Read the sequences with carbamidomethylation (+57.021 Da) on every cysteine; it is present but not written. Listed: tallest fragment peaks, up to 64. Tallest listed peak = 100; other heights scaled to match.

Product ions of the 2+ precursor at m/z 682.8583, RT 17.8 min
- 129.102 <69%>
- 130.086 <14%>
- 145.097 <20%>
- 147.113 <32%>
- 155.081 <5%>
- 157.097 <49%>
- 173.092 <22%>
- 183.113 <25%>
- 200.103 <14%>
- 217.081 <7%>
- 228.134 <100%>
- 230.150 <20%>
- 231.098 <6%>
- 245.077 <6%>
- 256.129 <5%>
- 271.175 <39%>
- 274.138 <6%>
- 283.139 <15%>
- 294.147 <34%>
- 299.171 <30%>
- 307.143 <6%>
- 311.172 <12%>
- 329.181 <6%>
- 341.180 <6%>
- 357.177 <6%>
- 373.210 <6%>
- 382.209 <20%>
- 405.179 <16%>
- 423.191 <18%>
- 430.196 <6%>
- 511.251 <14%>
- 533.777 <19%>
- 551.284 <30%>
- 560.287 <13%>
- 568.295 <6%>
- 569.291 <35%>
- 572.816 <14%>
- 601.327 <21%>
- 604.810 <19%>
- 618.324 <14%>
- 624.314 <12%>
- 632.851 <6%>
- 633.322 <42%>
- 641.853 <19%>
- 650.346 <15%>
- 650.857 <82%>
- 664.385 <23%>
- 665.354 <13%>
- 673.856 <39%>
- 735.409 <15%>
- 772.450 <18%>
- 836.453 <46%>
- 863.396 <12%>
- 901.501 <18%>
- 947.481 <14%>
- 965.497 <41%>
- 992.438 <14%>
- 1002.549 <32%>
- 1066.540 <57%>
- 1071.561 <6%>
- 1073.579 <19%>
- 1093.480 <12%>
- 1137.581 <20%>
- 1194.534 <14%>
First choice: VGAATETALKEM[Oxidation]K
ID confidence: 99%
Theoretical neutral mass: 1363.7017 Da
Matched intensity: 82%
Bond coverage: 11 of 12
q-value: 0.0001
Order not fixed by the main ion series: A8-L9
Ion assignments: a2 at 129.102; y1-NH3 at 130.086; internal AT-CO at 145.097; y1 at 147.113; internal AT-H2O at 155.081; b2 at 157.097; internal AT at 173.092; internal GAA at 200.103; b3 at 228.134; y2-CH4SO at 230.150; internal TE at 231.098; a4 at 271.175; y2 at 294.147; b4 at 299.171; b5-H2O at 382.209; y3-H2O at 405.179; y3 at 423.191; b6-H2O at 511.251; y9(2+) at 533.777; y4 at 551.284; y10-H2O(2+) at 560.287; y10(2+) at 569.291; y11-CH4SO(2+) at 572.816; y12-CH4SO(2+) at 601.327; y11(2+) at 604.810; y12-H2O(2+) at 624.314; y12(2+) at 633.322; p-CH4SO(2+) at 650.857; p-H2O(2+) at 673.856; y6 at 735.409; y7-CH4SO at 772.450; y7 at 836.453; y8-CH4SO at 901.501; y8-H2O at 947.481; y8 at 965.497; y9-CH4SO at 1002.549; y9 at 1066.540; b11 at 1071.561; y10-CH4SO at 1073.579; y10 at 1137.581

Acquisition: Digestion was done with trypsin.